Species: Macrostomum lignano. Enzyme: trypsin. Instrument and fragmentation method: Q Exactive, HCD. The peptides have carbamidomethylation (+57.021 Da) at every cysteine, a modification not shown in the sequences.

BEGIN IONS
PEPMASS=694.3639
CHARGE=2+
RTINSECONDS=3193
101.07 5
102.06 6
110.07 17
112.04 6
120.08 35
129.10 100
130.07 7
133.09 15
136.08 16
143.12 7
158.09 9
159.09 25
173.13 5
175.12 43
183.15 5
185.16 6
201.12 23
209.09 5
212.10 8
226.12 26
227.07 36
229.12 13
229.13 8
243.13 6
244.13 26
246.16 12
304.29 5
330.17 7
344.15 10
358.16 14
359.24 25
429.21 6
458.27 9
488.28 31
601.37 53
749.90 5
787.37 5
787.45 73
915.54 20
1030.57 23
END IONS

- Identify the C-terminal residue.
  R, that is, arginine.

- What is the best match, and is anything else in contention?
  [+42.0106]-SDLDKWIEIAR
P(correct): 99%

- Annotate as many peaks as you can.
  102.06 [a1], 158.09 [y1-NH3], 159.09 [Imm-W], 175.12 [y1], 201.12 [DL-CO internal], 227.07 [b2-H2O], 229.12 [DL internal], 229.13 [y2-NH3], 243.13 [IE internal], 244.13 [DK internal], 246.16 [y2], 330.17 [a3], 344.15 [DLD internal], 358.16 [b3], 359.24 [y3], 429.21 [WIE internal], 458.27 [y7^2], 488.28 [y4], 601.37 [y5], 787.37 [b6], 787.45 [y6], 915.54 [y7], 1030.57 [y8]

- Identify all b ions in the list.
  b3 and b6.

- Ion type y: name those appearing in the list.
  y1, y2, y3, y4, y5, y6, y7 and y8.